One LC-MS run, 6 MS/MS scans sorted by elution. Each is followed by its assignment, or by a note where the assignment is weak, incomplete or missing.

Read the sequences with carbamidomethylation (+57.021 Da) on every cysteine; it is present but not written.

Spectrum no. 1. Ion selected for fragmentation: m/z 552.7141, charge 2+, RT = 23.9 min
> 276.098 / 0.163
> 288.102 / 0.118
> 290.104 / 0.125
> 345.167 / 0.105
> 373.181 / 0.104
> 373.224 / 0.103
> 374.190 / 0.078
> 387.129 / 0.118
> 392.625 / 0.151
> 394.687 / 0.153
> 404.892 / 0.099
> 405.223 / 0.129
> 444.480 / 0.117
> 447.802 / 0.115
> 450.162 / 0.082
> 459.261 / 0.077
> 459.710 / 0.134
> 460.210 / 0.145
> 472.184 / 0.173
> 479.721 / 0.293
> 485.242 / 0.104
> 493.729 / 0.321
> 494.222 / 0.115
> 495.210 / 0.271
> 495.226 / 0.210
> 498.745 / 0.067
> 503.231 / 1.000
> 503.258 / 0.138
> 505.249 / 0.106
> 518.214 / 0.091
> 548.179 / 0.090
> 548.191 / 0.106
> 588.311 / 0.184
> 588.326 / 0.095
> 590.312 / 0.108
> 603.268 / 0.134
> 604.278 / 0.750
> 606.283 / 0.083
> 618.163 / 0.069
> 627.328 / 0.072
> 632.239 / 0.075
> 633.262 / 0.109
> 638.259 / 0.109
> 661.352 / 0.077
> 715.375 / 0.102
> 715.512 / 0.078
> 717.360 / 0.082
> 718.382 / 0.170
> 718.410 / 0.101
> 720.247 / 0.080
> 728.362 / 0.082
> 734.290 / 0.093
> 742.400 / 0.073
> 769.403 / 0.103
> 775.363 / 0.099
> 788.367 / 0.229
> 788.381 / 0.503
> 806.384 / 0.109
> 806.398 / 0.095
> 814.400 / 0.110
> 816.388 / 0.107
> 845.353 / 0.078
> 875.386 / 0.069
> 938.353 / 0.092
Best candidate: SMS[Phospho]MEGNIR
Certainty: 0.80
Other contenders: S[Phospho]MSMEGNIR 0.05
Peak annotations for the leading candidate:
> 276.098 / 0.163 [n/a]
> 288.102 / 0.118 [b3-H3PO4]
> 290.104 / 0.125 [n/a]
> 345.167 / 0.105 [n/a]
> 373.181 / 0.104 [n/a]
> 373.224 / 0.103 [n/a]
> 374.190 / 0.078 [n/a]
> 387.129 / 0.118 [n/a]
> 392.625 / 0.151 [n/a]
> 394.687 / 0.153 [y7-H3PO4²⁺]
> 404.892 / 0.099 [n/a]
> 405.223 / 0.129 [n/a]
> 444.480 / 0.117 [n/a]
> 447.802 / 0.115 [n/a]
> 450.162 / 0.082 [n/a]
> 459.261 / 0.077 [y4]
> 459.710 / 0.134 [n/a]
> 460.210 / 0.145 [y8-H3PO4²⁺]
> 472.184 / 0.173 [n/a]
> 479.721 / 0.293 [n/a]
> 485.242 / 0.104 [n/a]
> 493.729 / 0.321 [n/a]
> 494.222 / 0.115 [n/a]
> 495.210 / 0.271 [n/a]
> 495.226 / 0.210 [n/a]
> 498.745 / 0.067 [n/a]
> 503.231 / 1.000 [n/a]
> 503.258 / 0.138 [n/a]
> 505.249 / 0.106 [n/a]
> 518.214 / 0.091 [n/a]
> 548.179 / 0.090 [b5-H3PO4]
> 548.191 / 0.106 [n/a]
> 588.311 / 0.184 [y5]
> 588.326 / 0.095 [n/a]
> 590.312 / 0.108 [n/a]
> 603.268 / 0.134 [n/a]
> 604.278 / 0.750 [n/a]
> 606.283 / 0.083 [n/a]
> 618.163 / 0.069 [n/a]
> 627.328 / 0.072 [n/a]
> 632.239 / 0.075 [n/a]
> 633.262 / 0.109 [n/a]
> 638.259 / 0.109 [n/a]
> 661.352 / 0.077 [n/a]
> 715.375 / 0.102 [n/a]
> 715.512 / 0.078 [n/a]
> 717.360 / 0.082 [n/a]
> 718.382 / 0.170 [n/a]
> 718.410 / 0.101 [n/a]
> 720.247 / 0.080 [n/a]
> 728.362 / 0.082 [n/a]
> 734.290 / 0.093 [n/a]
> 742.400 / 0.073 [n/a]
> 769.403 / 0.103 [n/a]
> 775.363 / 0.099 [n/a]
> 788.367 / 0.229 [y7-H3PO4]
> 788.381 / 0.503 [n/a]
> 806.384 / 0.109 [n/a]
> 806.398 / 0.095 [n/a]
> 814.400 / 0.110 [n/a]
> 816.388 / 0.107 [n/a]
> 845.353 / 0.078 [n/a]
> 875.386 / 0.069 [n/a]
> 938.353 / 0.092 [n/a]

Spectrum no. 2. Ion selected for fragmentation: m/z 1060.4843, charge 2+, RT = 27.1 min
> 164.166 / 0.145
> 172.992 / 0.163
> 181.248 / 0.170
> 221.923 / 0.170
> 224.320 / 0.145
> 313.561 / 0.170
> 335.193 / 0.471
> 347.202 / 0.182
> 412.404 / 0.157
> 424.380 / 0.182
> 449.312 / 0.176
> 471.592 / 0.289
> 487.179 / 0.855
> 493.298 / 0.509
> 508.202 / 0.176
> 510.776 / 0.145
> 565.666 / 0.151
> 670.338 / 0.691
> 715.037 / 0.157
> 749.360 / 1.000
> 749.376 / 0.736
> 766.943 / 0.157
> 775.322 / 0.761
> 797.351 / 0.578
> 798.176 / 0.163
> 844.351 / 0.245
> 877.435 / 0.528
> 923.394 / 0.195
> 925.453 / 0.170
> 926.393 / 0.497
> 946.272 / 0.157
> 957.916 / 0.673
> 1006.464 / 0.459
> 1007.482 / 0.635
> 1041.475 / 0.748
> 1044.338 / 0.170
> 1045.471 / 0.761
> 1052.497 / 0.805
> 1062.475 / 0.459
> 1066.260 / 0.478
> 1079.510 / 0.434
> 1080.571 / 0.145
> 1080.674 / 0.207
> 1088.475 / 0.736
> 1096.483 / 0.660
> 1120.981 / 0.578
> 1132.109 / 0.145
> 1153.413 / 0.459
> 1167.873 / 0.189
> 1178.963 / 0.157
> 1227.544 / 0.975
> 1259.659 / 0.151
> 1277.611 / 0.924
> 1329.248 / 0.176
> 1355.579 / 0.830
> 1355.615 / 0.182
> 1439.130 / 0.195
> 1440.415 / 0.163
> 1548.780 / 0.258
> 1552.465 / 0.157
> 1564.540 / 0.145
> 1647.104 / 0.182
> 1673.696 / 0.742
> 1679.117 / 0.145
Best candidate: NNEESPTATVAEQGEDITSK
Certainty: 0.90
Other contenders: none in contention
Peak annotations:
> 164.166 / 0.145 [n/a]
> 172.992 / 0.163 [n/a]
> 181.248 / 0.170 [n/a]
> 221.923 / 0.170 [n/a]
> 224.320 / 0.145 [n/a]
> 313.561 / 0.170 [n/a]
> 335.193 / 0.471 [y3]
> 347.202 / 0.182 [n/a]
> 412.404 / 0.157 [n/a]
> 424.380 / 0.182 [n/a]
> 449.312 / 0.176 [n/a]
> 471.592 / 0.289 [n/a]
> 487.179 / 0.855 [b4]
> 493.298 / 0.509 [n/a]
> 508.202 / 0.176 [n/a]
> 510.776 / 0.145 [n/a]
> 565.666 / 0.151 [n/a]
> 670.338 / 0.691 [n/a]
> 715.037 / 0.157 [n/a]
> 749.360 / 1.000 [y7]
> 749.376 / 0.736 [n/a]
> 766.943 / 0.157 [n/a]
> 775.322 / 0.761 [n/a]
> 797.351 / 0.578 [n/a]
> 798.176 / 0.163 [n/a]
> 844.351 / 0.245 [n/a]
> 877.435 / 0.528 [y8]
> 923.394 / 0.195 [n/a]
> 925.453 / 0.170 [n/a]
> 926.393 / 0.497 [b9-H2O]
> 946.272 / 0.157 [n/a]
> 957.916 / 0.673 [n/a]
> 1006.464 / 0.459 [y9]
> 1007.482 / 0.635 [n/a]
> 1041.475 / 0.748 [n/a]
> 1044.338 / 0.170 [n/a]
> 1045.471 / 0.761 [n/a]
> 1052.497 / 0.805 [n/a]
> 1062.475 / 0.459 [n/a]
> 1066.260 / 0.478 [n/a]
> 1079.510 / 0.434 [n/a]
> 1080.571 / 0.145 [n/a]
> 1080.674 / 0.207 [n/a]
> 1088.475 / 0.736 [n/a]
> 1096.483 / 0.660 [b11-H2O]
> 1120.981 / 0.578 [n/a]
> 1132.109 / 0.145 [n/a]
> 1153.413 / 0.459 [n/a]
> 1167.873 / 0.189 [n/a]
> 1178.963 / 0.157 [n/a]
> 1227.544 / 0.975 [n/a]
> 1259.659 / 0.151 [n/a]
> 1277.611 / 0.924 [y12]
> 1329.248 / 0.176 [n/a]
> 1355.579 / 0.830 [n/a]
> 1355.615 / 0.182 [n/a]
> 1439.130 / 0.195 [n/a]
> 1440.415 / 0.163 [n/a]
> 1548.780 / 0.258 [n/a]
> 1552.465 / 0.157 [n/a]
> 1564.540 / 0.145 [n/a]
> 1647.104 / 0.182 [n/a]
> 1673.696 / 0.742 [n/a]
> 1679.117 / 0.145 [n/a]

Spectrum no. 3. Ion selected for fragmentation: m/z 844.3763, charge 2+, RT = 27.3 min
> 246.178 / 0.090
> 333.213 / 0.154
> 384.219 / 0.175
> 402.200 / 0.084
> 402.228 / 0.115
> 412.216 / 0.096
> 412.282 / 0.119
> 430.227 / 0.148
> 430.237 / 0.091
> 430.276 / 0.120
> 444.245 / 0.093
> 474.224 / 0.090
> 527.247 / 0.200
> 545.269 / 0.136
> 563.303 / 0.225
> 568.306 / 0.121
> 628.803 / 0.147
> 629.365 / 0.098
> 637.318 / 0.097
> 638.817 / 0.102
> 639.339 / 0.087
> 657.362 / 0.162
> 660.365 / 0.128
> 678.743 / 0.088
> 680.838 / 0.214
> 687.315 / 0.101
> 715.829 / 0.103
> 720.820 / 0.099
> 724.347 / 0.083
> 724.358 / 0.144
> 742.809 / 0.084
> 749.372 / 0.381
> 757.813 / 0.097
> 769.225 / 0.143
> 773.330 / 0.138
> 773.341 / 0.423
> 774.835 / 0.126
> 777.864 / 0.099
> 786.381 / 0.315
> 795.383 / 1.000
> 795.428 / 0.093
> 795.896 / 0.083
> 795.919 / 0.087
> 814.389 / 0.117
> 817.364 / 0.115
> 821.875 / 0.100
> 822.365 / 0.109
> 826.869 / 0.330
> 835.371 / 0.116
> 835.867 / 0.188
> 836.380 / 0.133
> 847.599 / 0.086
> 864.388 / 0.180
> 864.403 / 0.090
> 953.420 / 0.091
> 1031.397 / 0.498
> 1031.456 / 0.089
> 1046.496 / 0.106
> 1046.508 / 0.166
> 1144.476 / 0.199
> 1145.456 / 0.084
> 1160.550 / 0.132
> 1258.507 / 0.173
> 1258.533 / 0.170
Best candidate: DKPGSS[Phospho]LQSFMPEGK
Certainty: 0.40
Other contenders: DKPGS[Phospho]SLQSFMPEGK 0.15
Peak annotations for the leading candidate:
> 246.178 / 0.090 [n/a]
> 333.213 / 0.154 [n/a]
> 384.219 / 0.175 [n/a]
> 402.200 / 0.084 [n/a]
> 402.228 / 0.115 [n/a]
> 412.216 / 0.096 [y4-H2O]
> 412.282 / 0.119 [n/a]
> 430.227 / 0.148 [y4]
> 430.237 / 0.091 [n/a]
> 430.276 / 0.120 [n/a]
> 444.245 / 0.093 [n/a]
> 474.224 / 0.090 [n/a]
> 527.247 / 0.200 [n/a]
> 545.269 / 0.136 [n/a]
> 563.303 / 0.225 [n/a]
> 568.306 / 0.121 [n/a]
> 628.803 / 0.147 [n/a]
> 629.365 / 0.098 [n/a]
> 637.318 / 0.097 [n/a]
> 638.817 / 0.102 [n/a]
> 639.339 / 0.087 [n/a]
> 657.362 / 0.162 [n/a]
> 660.365 / 0.128 [n/a]
> 678.743 / 0.088 [n/a]
> 680.838 / 0.214 [n/a]
> 687.315 / 0.101 [n/a]
> 715.829 / 0.103 [n/a]
> 720.820 / 0.099 [n/a]
> 724.347 / 0.083 [n/a]
> 724.358 / 0.144 [n/a]
> 742.809 / 0.084 [b13²⁺]
> 749.372 / 0.381 [n/a]
> 757.813 / 0.097 [n/a]
> 769.225 / 0.143 [n/a]
> 773.330 / 0.138 [n/a]
> 773.341 / 0.423 [n/a]
> 774.835 / 0.126 [n/a]
> 777.864 / 0.099 [y14-H2O²⁺]
> 786.381 / 0.315 [n/a]
> 795.383 / 1.000 [y7]
> 795.428 / 0.093 [n/a]
> 795.896 / 0.083 [n/a]
> 795.919 / 0.087 [n/a]
> 814.389 / 0.117 [n/a]
> 817.364 / 0.115 [n/a]
> 821.875 / 0.100 [n/a]
> 822.365 / 0.109 [n/a]
> 826.869 / 0.330 [n/a]
> 835.371 / 0.116 [prec-H2O²⁺]
> 835.867 / 0.188 [prec-NH3²⁺]
> 836.380 / 0.133 [n/a]
> 847.599 / 0.086 [n/a]
> 864.388 / 0.180 [n/a]
> 864.403 / 0.090 [n/a]
> 953.420 / 0.091 [n/a]
> 1031.397 / 0.498 [n/a]
> 1031.456 / 0.089 [n/a]
> 1046.496 / 0.106 [n/a]
> 1046.508 / 0.166 [n/a]
> 1144.476 / 0.199 [n/a]
> 1145.456 / 0.084 [n/a]
> 1160.550 / 0.132 [b11-H3PO4]
> 1258.507 / 0.173 [b11]
> 1258.533 / 0.170 [n/a]

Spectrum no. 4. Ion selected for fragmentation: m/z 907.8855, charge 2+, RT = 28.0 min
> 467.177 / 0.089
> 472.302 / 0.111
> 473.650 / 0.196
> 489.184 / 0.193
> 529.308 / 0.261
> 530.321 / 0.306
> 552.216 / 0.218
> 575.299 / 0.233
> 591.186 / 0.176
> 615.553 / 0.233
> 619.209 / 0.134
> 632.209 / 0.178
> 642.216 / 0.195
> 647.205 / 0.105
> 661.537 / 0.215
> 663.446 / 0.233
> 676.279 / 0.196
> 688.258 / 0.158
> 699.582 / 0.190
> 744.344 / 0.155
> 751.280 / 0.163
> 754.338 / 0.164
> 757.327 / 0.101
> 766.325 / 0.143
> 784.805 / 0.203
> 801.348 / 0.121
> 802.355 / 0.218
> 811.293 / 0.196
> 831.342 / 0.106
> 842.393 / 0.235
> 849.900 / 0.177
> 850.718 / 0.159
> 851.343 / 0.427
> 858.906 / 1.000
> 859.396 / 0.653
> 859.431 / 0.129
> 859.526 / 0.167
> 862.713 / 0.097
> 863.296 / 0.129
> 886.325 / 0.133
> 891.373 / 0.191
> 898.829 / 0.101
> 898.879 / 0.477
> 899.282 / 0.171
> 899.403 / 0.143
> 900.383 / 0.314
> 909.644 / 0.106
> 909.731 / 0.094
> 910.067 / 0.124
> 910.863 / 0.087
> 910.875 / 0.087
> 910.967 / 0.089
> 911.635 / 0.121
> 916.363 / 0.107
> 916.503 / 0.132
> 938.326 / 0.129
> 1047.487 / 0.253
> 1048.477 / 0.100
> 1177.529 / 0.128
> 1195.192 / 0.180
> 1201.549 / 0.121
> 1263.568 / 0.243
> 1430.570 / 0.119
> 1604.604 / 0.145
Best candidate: LPSSS[Phospho]SEMGSQDGSPLR
Certainty: 0.80
Other contenders: LPSS[Phospho]SSEMGSQDGSPLR 0.10; LPS[Phospho]SSSEMGSQDGSPLR 0.05; LPSSSS[Phospho]EMGSQDGSPLR 0.05
Peak annotations for the leading candidate:
> 467.177 / 0.089 [n/a]
> 472.302 / 0.111 [n/a]
> 473.650 / 0.196 [n/a]
> 489.184 / 0.193 [n/a]
> 529.308 / 0.261 [y5]
> 530.321 / 0.306 [n/a]
> 552.216 / 0.218 [b5]
> 575.299 / 0.233 [n/a]
> 591.186 / 0.176 [n/a]
> 615.553 / 0.233 [n/a]
> 619.209 / 0.134 [n/a]
> 632.209 / 0.178 [n/a]
> 642.216 / 0.195 [n/a]
> 647.205 / 0.105 [n/a]
> 661.537 / 0.215 [n/a]
> 663.446 / 0.233 [n/a]
> 676.279 / 0.196 [n/a]
> 688.258 / 0.158 [n/a]
> 699.582 / 0.190 [n/a]
> 744.344 / 0.155 [n/a]
> 751.280 / 0.163 [n/a]
> 754.338 / 0.164 [n/a]
> 757.327 / 0.101 [n/a]
> 766.325 / 0.143 [n/a]
> 784.805 / 0.203 [n/a]
> 801.348 / 0.121 [b8-H3PO4]
> 802.355 / 0.218 [y16-H3PO4²⁺]
> 811.293 / 0.196 [n/a]
> 831.342 / 0.106 [n/a]
> 842.393 / 0.235 [y8-NH3]
> 849.900 / 0.177 [n/a]
> 850.718 / 0.159 [n/a]
> 851.343 / 0.427 [y16²⁺]
> 858.906 / 1.000 [prec-H3PO4²⁺]
> 859.396 / 0.653 [n/a]
> 859.431 / 0.129 [y8]
> 859.526 / 0.167 [n/a]
> 862.713 / 0.097 [n/a]
> 863.296 / 0.129 [n/a]
> 886.325 / 0.133 [n/a]
> 891.373 / 0.191 [n/a]
> 898.829 / 0.101 [n/a]
> 898.879 / 0.477 [prec-H2O²⁺]
> 899.282 / 0.171 [n/a]
> 899.403 / 0.143 [n/a]
> 900.383 / 0.314 [n/a]
> 909.644 / 0.106 [n/a]
> 909.731 / 0.094 [n/a]
> 910.067 / 0.124 [n/a]
> 910.863 / 0.087 [n/a]
> 910.875 / 0.087 [n/a]
> 910.967 / 0.089 [n/a]
> 911.635 / 0.121 [n/a]
> 916.363 / 0.107 [n/a]
> 916.503 / 0.132 [n/a]
> 938.326 / 0.129 [b9-H2O]
> 1047.487 / 0.253 [y10]
> 1048.477 / 0.100 [n/a]
> 1177.529 / 0.128 [n/a]
> 1195.192 / 0.180 [n/a]
> 1201.549 / 0.121 [n/a]
> 1263.568 / 0.243 [y12]
> 1430.570 / 0.119 [y13]
> 1604.604 / 0.145 [y15]

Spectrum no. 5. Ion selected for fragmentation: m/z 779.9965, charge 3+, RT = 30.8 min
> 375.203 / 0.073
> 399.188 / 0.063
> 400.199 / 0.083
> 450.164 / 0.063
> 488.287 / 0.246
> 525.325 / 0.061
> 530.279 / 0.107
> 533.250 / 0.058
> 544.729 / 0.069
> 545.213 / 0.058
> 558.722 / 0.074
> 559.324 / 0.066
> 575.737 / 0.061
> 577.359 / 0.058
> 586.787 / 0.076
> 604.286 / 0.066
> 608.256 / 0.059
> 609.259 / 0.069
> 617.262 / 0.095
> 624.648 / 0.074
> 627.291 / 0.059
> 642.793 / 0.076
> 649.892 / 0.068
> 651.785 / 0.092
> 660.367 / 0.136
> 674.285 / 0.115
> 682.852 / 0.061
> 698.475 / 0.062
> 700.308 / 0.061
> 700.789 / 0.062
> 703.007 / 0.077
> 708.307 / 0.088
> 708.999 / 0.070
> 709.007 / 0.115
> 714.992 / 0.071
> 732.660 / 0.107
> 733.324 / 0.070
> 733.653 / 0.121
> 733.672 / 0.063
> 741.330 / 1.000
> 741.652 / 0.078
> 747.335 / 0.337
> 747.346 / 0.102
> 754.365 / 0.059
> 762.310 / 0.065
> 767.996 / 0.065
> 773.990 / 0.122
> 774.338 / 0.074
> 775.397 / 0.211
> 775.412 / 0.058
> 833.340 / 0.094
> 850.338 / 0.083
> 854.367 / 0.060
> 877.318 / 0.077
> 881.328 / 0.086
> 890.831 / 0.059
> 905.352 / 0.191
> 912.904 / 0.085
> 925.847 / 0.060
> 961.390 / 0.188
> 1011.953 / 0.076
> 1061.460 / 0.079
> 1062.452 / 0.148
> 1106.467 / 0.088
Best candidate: DTTVISHS[Phospho]PNTSY[Phospho]DTALEAR
Certainty: 0.35
Other contenders: DTTVISHS[Phospho]PNTS[Phospho]YDTALEAR 0.25; DTTVISHS[Phospho]PNT[Phospho]SYDTALEAR 0.15; DTTVIS[Phospho]HS[Phospho]PNTSYDTALEAR 0.05
Peak annotations for the leading candidate:
> 375.203 / 0.073 [y3]
> 399.188 / 0.063 [b4-H2O]
> 400.199 / 0.083 [n/a]
> 450.164 / 0.063 [n/a]
> 488.287 / 0.246 [y4]
> 525.325 / 0.061 [n/a]
> 530.279 / 0.107 [b5]
> 533.250 / 0.058 [n/a]
> 544.729 / 0.069 [y9-NH3²⁺]
> 545.213 / 0.058 [n/a]
> 558.722 / 0.074 [n/a]
> 559.324 / 0.066 [y5]
> 575.737 / 0.061 [n/a]
> 577.359 / 0.058 [n/a]
> 586.787 / 0.076 [n/a]
> 604.286 / 0.066 [n/a]
> 608.256 / 0.059 [b11-H2O²⁺]
> 609.259 / 0.069 [n/a]
> 617.262 / 0.095 [b11²⁺]
> 624.648 / 0.074 [n/a]
> 627.291 / 0.059 [n/a]
> 642.793 / 0.076 [n/a]
> 649.892 / 0.068 [n/a]
> 651.785 / 0.092 [b12-H2O²⁺]
> 660.367 / 0.136 [y6]
> 674.285 / 0.115 [y17³⁺]
> 682.852 / 0.061 [n/a]
> 698.475 / 0.062 [n/a]
> 700.308 / 0.061 [y12-H2O²⁺]
> 700.789 / 0.062 [y12-NH3²⁺]
> 703.007 / 0.077 [n/a]
> 708.307 / 0.088 [n/a]
> 708.999 / 0.070 [n/a]
> 709.007 / 0.115 [n/a]
> 714.992 / 0.071 [n/a]
> 732.660 / 0.107 [n/a]
> 733.324 / 0.070 [n/a]
> 733.653 / 0.121 [n/a]
> 733.672 / 0.063 [n/a]
> 741.330 / 1.000 [n/a]
> 741.652 / 0.078 [y19³⁺]
> 747.335 / 0.337 [prec-H3PO4³⁺]
> 747.346 / 0.102 [n/a]
> 754.365 / 0.059 [b7]
> 762.310 / 0.065 [n/a]
> 767.996 / 0.065 [n/a]
> 773.990 / 0.122 [prec-H2O³⁺]
> 774.338 / 0.074 [n/a]
> 775.397 / 0.211 [y7]
> 775.412 / 0.058 [n/a]
> 833.340 / 0.094 [n/a]
> 850.338 / 0.083 [n/a]
> 854.367 / 0.060 [n/a]
> 877.318 / 0.077 [n/a]
> 881.328 / 0.086 [b15-H2O²⁺]
> 890.831 / 0.059 [n/a]
> 905.352 / 0.191 [n/a]
> 912.904 / 0.085 [n/a]
> 925.847 / 0.060 [b16²⁺]
> 961.390 / 0.188 [y16²⁺]
> 1011.953 / 0.076 [n/a]
> 1061.460 / 0.079 [y18²⁺]
> 1062.452 / 0.148 [n/a]
> 1106.467 / 0.088 [n/a]

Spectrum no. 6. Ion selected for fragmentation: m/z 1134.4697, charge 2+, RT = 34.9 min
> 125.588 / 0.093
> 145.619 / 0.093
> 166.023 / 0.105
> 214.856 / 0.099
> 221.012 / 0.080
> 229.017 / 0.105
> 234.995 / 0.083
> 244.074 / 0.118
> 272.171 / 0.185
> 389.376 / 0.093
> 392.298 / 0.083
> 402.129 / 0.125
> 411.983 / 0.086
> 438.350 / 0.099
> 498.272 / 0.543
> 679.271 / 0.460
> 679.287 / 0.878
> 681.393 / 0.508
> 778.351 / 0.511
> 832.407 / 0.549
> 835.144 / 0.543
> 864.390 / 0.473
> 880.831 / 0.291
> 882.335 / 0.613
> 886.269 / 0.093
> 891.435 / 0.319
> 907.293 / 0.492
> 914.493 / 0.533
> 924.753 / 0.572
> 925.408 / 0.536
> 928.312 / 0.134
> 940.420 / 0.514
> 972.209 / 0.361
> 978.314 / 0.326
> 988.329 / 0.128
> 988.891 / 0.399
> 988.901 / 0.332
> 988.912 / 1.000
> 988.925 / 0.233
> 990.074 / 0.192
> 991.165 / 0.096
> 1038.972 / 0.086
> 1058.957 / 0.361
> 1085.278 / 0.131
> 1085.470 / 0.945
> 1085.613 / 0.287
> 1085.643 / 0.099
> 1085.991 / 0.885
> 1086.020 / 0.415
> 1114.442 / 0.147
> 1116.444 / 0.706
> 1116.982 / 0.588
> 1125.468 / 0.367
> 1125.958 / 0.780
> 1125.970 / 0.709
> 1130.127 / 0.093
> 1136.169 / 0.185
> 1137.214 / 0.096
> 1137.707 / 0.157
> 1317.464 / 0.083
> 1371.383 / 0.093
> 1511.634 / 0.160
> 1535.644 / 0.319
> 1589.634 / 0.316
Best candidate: YQPLASTAS[Phospho]DNDFVT[Phospho]PEPR
Certainty: 0.50
Other contenders: YQPLAS[Phospho]TASDNDFVT[Phospho]PEPR 0.20; YQPLAST[Phospho]ASDNDFVT[Phospho]PEPR 0.15
Peak annotations for the leading candidate:
> 125.588 / 0.093 [n/a]
> 145.619 / 0.093 [n/a]
> 166.023 / 0.105 [n/a]
> 214.856 / 0.099 [n/a]
> 221.012 / 0.080 [n/a]
> 229.017 / 0.105 [n/a]
> 234.995 / 0.083 [n/a]
> 244.074 / 0.118 [n/a]
> 272.171 / 0.185 [y2]
> 389.376 / 0.093 [n/a]
> 392.298 / 0.083 [n/a]
> 402.129 / 0.125 [n/a]
> 411.983 / 0.086 [n/a]
> 438.350 / 0.099 [n/a]
> 498.272 / 0.543 [y4]
> 679.271 / 0.460 [n/a]
> 679.287 / 0.878 [y5]
> 681.393 / 0.508 [n/a]
> 778.351 / 0.511 [y6]
> 832.407 / 0.549 [b8]
> 835.144 / 0.543 [n/a]
> 864.390 / 0.473 [n/a]
> 880.831 / 0.291 [n/a]
> 882.335 / 0.613 [n/a]
> 886.269 / 0.093 [n/a]
> 891.435 / 0.319 [n/a]
> 907.293 / 0.492 [n/a]
> 914.493 / 0.533 [n/a]
> 924.753 / 0.572 [n/a]
> 925.408 / 0.536 [y7]
> 928.312 / 0.134 [n/a]
> 940.420 / 0.514 [n/a]
> 972.209 / 0.361 [n/a]
> 978.314 / 0.326 [n/a]
> 988.329 / 0.128 [n/a]
> 988.891 / 0.399 [n/a]
> 988.901 / 0.332 [y17²⁺]
> 988.912 / 1.000 [n/a]
> 988.925 / 0.233 [n/a]
> 990.074 / 0.192 [n/a]
> 991.165 / 0.096 [n/a]
> 1038.972 / 0.086 [n/a]
> 1058.957 / 0.361 [n/a]
> 1085.278 / 0.131 [n/a]
> 1085.470 / 0.945 [prec-H3PO4²⁺]
> 1085.613 / 0.287 [n/a]
> 1085.643 / 0.099 [n/a]
> 1085.991 / 0.885 [n/a]
> 1086.020 / 0.415 [n/a]
> 1114.442 / 0.147 [b10]
> 1116.444 / 0.706 [n/a]
> 1116.982 / 0.588 [n/a]
> 1125.468 / 0.367 [prec-H2O²⁺]
> 1125.958 / 0.780 [prec-NH3²⁺]
> 1125.970 / 0.709 [prec-H2O²⁺+i]
> 1130.127 / 0.093 [n/a]
> 1136.169 / 0.185 [n/a]
> 1137.214 / 0.096 [n/a]
> 1137.707 / 0.157 [n/a]
> 1317.464 / 0.083 [n/a]
> 1371.383 / 0.093 [n/a]
> 1511.634 / 0.160 [n/a]
> 1535.644 / 0.319 [n/a]
> 1589.634 / 0.316 [b14]

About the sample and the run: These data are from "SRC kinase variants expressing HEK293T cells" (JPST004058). Source organism: Homo sapiens. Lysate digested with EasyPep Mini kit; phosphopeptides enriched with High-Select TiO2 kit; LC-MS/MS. Proteolytic enzyme: trypsin.